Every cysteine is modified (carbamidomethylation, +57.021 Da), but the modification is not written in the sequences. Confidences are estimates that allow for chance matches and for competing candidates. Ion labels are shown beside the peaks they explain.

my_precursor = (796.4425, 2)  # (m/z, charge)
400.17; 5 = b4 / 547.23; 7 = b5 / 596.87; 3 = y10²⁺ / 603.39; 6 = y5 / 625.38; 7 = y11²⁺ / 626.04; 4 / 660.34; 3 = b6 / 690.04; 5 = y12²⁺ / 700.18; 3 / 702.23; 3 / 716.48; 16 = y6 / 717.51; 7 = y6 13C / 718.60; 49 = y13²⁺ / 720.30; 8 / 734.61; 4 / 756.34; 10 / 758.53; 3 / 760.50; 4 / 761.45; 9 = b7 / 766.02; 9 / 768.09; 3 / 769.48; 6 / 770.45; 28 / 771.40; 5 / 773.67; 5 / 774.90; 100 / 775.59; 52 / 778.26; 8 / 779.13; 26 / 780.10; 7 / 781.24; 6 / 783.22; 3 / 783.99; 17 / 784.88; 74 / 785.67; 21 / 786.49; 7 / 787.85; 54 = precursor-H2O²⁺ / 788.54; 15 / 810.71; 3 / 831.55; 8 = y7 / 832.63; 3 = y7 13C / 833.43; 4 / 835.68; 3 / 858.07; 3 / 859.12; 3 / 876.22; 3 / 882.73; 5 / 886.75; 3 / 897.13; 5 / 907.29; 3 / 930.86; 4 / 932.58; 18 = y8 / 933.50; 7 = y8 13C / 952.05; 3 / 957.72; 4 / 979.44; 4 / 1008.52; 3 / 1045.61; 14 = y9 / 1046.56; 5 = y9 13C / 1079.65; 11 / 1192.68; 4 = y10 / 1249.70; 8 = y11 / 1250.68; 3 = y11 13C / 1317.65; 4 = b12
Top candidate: [+43.0058]-IGEGFLTDLSQLKK [fairly confident, 90%]
Elemental formula: C71H118N18O23 | Precursor error: +5.5 ppm | Explained intensity: 33% | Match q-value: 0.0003 | Protein: Glycogen phosphorylase, brain form (Pygb, Q8CI94) | Residues: 508-521 | Species: Mus musculus | Precursor neutral mass: 1590.870 Da | Residues the ladder does not order: S10-L12

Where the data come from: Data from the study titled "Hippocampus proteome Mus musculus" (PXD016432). Source species: Mus musculus. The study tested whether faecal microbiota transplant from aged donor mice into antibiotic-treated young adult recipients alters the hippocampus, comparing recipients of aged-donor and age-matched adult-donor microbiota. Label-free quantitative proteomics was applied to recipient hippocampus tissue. Digest: trypsin. MS2 spectra: CID, acquired on Orbitrap Fusion ETD. Fragment masses are of low resolution, good to about 0.5 m/z.